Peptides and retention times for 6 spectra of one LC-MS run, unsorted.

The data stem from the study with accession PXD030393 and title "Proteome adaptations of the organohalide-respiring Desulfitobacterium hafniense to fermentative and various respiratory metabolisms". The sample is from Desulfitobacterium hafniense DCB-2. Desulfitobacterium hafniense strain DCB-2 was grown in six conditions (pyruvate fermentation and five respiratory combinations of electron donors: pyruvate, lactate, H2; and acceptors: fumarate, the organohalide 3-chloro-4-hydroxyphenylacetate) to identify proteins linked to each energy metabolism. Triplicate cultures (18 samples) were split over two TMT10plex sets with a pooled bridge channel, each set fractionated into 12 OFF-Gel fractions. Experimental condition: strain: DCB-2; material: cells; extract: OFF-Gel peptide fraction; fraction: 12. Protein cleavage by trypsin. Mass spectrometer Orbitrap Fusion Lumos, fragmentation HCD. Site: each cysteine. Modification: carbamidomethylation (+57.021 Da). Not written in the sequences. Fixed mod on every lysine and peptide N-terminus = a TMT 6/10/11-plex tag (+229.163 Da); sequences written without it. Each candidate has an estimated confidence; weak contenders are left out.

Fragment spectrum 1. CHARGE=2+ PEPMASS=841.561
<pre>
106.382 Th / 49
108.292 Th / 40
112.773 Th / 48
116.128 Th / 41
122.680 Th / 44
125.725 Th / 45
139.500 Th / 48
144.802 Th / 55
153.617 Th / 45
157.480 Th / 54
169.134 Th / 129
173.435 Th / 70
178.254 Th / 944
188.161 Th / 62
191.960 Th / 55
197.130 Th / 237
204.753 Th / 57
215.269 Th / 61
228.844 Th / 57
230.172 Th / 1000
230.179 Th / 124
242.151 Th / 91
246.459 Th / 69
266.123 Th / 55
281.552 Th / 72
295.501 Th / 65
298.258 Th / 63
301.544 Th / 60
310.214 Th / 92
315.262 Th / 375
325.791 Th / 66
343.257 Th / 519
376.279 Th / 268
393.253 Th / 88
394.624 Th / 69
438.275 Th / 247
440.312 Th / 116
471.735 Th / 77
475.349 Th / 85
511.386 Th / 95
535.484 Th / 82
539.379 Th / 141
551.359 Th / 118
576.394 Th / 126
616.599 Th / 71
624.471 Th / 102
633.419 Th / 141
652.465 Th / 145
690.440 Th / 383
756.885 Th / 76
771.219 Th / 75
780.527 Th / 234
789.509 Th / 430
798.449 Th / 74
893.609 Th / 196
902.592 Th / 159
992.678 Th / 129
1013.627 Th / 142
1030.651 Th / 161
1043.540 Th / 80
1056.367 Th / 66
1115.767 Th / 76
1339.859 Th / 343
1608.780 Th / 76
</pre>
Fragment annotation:
internal-PV-CO 169.134
internal-PV 197.130
tag ion 230.172
internal-IQ 242.151
internal-PVI 310.214
a1+ 315.262
b1+ 343.257
y1+ 376.279
internal-PVIQ 438.275
b2+ 440.312
y2+ 475.349
a3+ 511.386
b3+ 539.379
internal-PVIQI 551.359
y3+ 576.394
a4+ 624.471
y4+ 633.419
b4+ 652.465
y5+ 690.440
b5+ 780.527
y6+ 789.509
b6+ 893.609
y7+ 902.592
b7+ 992.678
y8-NH3+ 1013.627
y8+ 1030.651
y11+ 1339.859
Peptide call: LPVIQIVGGTVK
Confidence in the match: 99%
Eluted at 113.1 min

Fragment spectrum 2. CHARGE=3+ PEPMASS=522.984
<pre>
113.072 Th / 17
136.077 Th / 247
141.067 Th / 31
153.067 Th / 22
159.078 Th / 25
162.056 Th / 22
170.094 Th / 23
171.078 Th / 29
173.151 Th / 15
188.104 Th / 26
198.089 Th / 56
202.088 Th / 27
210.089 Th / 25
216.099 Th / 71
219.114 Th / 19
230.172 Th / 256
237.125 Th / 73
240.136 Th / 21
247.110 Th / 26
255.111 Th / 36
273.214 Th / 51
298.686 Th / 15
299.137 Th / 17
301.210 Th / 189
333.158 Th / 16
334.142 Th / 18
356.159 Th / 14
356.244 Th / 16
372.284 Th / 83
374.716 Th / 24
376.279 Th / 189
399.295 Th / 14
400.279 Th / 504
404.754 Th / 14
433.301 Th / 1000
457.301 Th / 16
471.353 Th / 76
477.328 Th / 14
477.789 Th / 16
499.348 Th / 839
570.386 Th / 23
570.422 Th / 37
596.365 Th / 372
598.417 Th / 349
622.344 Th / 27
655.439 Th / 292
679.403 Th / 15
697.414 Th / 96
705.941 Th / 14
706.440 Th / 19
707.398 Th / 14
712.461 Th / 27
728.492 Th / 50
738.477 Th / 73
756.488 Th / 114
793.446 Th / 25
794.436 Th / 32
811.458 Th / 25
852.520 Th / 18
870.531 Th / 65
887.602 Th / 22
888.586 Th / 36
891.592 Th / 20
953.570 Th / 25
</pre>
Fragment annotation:
Y immonium 136.077
internal-GT-H2O 141.067
internal-GT 159.078
internal-TN-CO 188.104
internal-TN-H2O 198.089
internal-TN 216.099
tag ion 230.172
a1+ 273.214
y3++ 298.686
b1+ 301.210
a2+ 372.284
y1+ 376.279
b2+ 400.279
y2+ 433.301
a3+ 471.353
b3+ 499.348
a4+ 570.422
y3+ 596.365
b4+ 598.417
b5+ 655.439
y4-H2O+ 679.403
y4+ 697.414
a6+ 728.492
b6-H2O+ 738.477
b6+ 756.488
y5-H2O+ 793.446
y5-NH3+ 794.436
y5+ 811.458
b7-H2O+ 852.520
b7+ 870.531
b8-H2O+ 953.570
Peptide call: AVVVGTNTYGK
Confidence in the match: 99%
Eluted at 74.1 min

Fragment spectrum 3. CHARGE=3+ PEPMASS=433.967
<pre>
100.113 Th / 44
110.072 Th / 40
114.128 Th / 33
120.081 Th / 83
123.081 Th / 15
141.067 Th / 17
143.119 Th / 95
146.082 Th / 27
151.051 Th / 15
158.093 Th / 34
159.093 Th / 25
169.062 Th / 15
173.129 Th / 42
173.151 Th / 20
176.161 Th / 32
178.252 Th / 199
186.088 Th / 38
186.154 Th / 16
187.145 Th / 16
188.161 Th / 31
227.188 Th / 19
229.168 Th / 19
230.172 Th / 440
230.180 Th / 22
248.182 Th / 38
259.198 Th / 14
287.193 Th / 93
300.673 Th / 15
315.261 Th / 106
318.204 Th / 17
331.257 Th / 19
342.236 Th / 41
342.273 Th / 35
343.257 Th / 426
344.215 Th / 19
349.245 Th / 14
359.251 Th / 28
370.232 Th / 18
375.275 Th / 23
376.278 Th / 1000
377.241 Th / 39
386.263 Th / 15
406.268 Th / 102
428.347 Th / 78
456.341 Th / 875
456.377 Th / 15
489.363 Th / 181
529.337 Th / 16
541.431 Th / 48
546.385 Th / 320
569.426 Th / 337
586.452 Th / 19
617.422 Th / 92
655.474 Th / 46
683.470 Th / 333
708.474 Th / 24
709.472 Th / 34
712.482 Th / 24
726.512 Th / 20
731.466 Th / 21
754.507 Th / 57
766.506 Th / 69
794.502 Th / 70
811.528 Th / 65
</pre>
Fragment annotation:
internal-NA-CO 158.093
internal-NA 186.088
tag ion 230.172
a1+ 315.261
b1+ 343.257
y1-NH3+ 359.251
y1+ 376.278
a2+ 428.347
b2+ 456.341
y2+ 489.363
a3+ 541.431
y3+ 546.385
b3+ 569.426
y4+ 617.422
a4+ 655.474
b4+ 683.470
a5+ 726.512
y5+ 731.466
b5+ 754.507
b6-NH3+ 794.502
b6+ 811.528
Peptide call: LLINAGIK
Confidence in the match: 99%
Eluted at 96.5 min

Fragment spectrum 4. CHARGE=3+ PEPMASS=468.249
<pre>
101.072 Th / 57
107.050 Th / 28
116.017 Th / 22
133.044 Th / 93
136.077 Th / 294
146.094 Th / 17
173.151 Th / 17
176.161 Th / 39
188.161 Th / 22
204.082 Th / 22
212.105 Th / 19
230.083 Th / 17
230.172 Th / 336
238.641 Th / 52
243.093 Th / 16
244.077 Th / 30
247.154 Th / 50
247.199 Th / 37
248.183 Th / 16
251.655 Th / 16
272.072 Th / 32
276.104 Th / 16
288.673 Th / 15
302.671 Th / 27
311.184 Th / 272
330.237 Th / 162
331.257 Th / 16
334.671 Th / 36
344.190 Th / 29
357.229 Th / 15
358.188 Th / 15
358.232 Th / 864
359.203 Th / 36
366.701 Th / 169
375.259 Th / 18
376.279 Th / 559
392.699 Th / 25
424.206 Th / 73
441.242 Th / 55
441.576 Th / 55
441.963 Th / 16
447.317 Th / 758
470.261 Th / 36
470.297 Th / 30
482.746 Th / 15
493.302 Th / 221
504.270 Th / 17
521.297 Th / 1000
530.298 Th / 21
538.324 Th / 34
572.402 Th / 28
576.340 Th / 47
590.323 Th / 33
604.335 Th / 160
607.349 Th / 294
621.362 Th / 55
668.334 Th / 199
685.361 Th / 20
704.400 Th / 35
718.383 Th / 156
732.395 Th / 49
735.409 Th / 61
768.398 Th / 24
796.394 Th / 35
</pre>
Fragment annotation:
Q immonium 101.072
C(cam) immonium 133.044
Y immonium 136.077
tag ion 230.172
internal-M(+15.99)Q 276.104
a1+ 330.237
b1+ 358.232
y1+ 376.279
y2+ 447.317
a2+ 493.302
b2-NH3+ 504.270
b2+ 521.297
y3-NH3+ 590.323
b3-CH4SO+ 604.335
y3+ 607.349
b3+ 668.334
y4-NH3+ 718.383
b4-CH4SO+ 732.395
y4+ 735.409
a4+ 768.398
b4+ 796.394
Peptide call: QYM(+15.99)QCAK
Confidence in the match: 99%
Eluted at 51.9 min

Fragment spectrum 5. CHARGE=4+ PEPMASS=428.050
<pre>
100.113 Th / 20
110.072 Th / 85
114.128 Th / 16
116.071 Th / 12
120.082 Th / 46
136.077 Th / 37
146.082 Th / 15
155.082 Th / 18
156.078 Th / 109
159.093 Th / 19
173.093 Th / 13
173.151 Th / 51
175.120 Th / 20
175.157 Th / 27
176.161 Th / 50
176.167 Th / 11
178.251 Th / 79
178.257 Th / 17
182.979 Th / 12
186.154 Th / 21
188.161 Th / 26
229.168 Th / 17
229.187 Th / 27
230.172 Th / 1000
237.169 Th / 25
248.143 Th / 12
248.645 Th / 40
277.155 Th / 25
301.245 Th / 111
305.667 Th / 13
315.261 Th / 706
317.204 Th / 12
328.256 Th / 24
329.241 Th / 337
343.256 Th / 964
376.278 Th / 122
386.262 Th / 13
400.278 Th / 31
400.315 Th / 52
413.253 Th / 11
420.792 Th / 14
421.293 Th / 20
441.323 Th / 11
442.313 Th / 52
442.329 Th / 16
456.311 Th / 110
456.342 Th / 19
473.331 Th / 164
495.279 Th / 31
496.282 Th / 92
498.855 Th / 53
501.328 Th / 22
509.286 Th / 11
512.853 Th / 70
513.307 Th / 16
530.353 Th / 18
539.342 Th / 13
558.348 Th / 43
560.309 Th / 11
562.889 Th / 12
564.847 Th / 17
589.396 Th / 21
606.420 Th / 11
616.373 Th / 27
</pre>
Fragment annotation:
tag ion 230.172
y2++ 237.169
a1+ 301.245
b1+ 329.241
y1+ 376.278
b4++ 420.792
b5++ 456.311
y2+ 473.331
b6++ 512.853
Peptide call: VKPGALVIPK
Confidence in the match: 98%
Eluted at 86.5 min

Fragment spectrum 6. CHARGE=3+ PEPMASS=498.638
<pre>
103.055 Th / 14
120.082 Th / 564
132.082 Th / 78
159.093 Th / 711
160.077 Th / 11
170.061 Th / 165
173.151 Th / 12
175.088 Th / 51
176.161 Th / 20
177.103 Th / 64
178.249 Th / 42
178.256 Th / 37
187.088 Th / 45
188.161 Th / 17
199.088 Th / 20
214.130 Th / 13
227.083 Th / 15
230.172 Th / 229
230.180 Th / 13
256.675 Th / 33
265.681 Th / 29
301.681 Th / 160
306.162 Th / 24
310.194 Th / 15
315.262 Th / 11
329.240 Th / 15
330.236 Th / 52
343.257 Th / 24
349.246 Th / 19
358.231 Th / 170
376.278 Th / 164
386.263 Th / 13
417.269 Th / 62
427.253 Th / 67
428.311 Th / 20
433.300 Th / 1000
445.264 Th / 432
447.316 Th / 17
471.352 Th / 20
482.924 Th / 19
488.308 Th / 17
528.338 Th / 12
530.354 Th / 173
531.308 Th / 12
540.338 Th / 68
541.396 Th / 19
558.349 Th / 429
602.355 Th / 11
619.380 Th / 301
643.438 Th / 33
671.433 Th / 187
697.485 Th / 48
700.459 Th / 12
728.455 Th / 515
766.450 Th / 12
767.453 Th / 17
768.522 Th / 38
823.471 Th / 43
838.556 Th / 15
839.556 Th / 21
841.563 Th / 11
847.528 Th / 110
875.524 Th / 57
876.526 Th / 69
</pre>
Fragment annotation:
F immonium 120.082
W immonium 159.093
tag ion 230.172
y3-NH3++ 301.681
y3++ 310.194
a1+ 330.236
b1+ 358.231
y1+ 376.278
a2+ 417.269
b2-H2O+ 427.253
y2+ 433.300
b2+ 445.264
a3+ 530.354
b3-H2O+ 540.338
b3+ 558.349
y3-NH3+ 602.355
y3+ 619.380
a4+ 643.438
b4+ 671.433
a5+ 700.459
b5+ 728.455
y4+ 766.450
y5+ 823.471
a6+ 847.528
b6+ 875.524
Peptide call: QSILGFWGK
Confidence in the match: 99%
Eluted at 109.2 min